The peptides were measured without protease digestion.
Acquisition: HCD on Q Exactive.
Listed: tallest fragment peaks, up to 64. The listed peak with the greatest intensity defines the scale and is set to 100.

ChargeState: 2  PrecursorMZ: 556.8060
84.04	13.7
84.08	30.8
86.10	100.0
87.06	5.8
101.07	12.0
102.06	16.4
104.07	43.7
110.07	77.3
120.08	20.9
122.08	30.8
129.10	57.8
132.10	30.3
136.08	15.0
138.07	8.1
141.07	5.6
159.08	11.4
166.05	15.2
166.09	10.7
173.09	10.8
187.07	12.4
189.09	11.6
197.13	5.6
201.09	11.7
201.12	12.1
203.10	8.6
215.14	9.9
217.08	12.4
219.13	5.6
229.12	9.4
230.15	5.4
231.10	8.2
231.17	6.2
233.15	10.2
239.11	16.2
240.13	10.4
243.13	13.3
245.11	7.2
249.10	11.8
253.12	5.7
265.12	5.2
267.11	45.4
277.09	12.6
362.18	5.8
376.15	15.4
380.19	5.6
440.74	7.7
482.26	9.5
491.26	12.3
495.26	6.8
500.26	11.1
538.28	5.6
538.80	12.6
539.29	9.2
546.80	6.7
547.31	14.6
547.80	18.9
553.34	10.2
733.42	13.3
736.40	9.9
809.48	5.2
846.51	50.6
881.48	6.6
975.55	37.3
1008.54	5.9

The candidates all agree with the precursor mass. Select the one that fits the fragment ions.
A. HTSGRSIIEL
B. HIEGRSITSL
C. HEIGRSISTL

C, peptide HEIGRSISTL.

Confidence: 0.99
Assigned peaks:
132.10	y_1
233.15	y_2
733.42	y_7
846.51	y_8
975.55	y_9
267.11	b_2
380.19	b_3
440.74	b_8++
491.26	b_9++
215.14	y_2-H2O
249.10	b_2-H2O
362.18	b_3-H2O
482.26	b_9-H2O++
239.11	a_2
547.80	p-H2O++
189.09	internal-ST
201.12	internal-SI
243.13	internal-EI
84.04	E-H2O immonium
86.10	L/I immonium
102.06	E immonium
110.07	H immonium